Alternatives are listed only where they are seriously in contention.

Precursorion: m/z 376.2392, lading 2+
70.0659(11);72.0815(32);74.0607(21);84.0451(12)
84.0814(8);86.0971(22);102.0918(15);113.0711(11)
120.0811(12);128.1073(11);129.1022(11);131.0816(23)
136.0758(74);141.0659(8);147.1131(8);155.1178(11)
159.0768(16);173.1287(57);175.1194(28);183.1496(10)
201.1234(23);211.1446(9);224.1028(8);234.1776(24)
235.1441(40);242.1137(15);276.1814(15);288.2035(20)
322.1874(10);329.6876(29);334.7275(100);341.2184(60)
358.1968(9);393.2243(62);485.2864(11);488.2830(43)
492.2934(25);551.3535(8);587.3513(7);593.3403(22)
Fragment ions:
| m/z | ion |
|---|---|
| 147.1131 | y(1) +K |
| 341.2184 | y(3) +PP |
| 551.3535 | y(5) +PL |
| 276.1814 | y(5)(2+) |
| 201.1234 | b(2) +VT |
| 129.1022 | y(1)-H2O |
| 587.3513 | b(6)-H2O |
| 173.1287 | a(2) |
| 70.0659 | P immonium |
| 72.0815 | V immonium |
| 74.0607 | T immonium |
| 84.0814 | K-NH3 immonium |
| 86.0971 | L/I immonium |
Assignment: VTPLPPK (favoured, 65%)

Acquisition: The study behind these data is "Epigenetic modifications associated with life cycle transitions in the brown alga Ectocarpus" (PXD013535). The material is from Ectocarpus siliculosus. Proteolysis was carried out with trypsin. Tandem mass spectra were obtained on Q Exactive HF-X by means of HCD fragmentation.